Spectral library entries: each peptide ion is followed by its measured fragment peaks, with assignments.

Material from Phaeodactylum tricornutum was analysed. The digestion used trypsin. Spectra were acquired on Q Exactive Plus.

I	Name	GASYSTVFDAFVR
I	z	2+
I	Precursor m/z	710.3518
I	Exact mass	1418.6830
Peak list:
101.071[202] "a2+"
102.055[105]
110.071[134]
120.081[422] "imm(F)"
129.066[173] "b2+"
129.102[249]
130.050[67]
130.086[76]
136.075[1000] "imm(Y)"
141.102[52]
143.118[130]
147.076[104]
147.112[131]
157.133[63]
159.076[66] "internal-AS"
159.091[139]
169.097[55]
171.076[95]
171.113[81]
173.128[94] "internal-TV-CO"
175.119[303] "y1+"
183.112[65] "internal-TV-H2O"
183.149[60]
185.091[59]
185.128[75]
185.164[62]
187.143[104]
198.087[115] "b3-H2O+"
201.123[133] "internal-TV"
204.133[49]
205.096[54]
207.112[73]
211.143[55]
215.138[84]
216.097[206] "b3+"
223.107[230] "internal-SY-CO"
226.118[49]
229.117[57]
235.143[49]
240.098[68]
244.091[51]
251.102[112] "internal-SY"
251.150[75]
258.107[100]
274.186[52] "y2+"
284.123[61]
333.154[94]
334.137[93] "internal-FDA"
351.164[55]
361.149[55] "b4-H2O+"
371.155[55]
492.293[363] "y4+"
607.317[157] "y5+"
655.355[81]
701.345[69] "precursor-H2O++"
754.386[500] "y6+"
786.396[52]
837.445[105]
853.455[209] "y7+"
936.518[81]
954.501[321] "y8+"
1005.515[100]
1041.533[456] "y9+"
1204.609[98]
P(correct): 0.99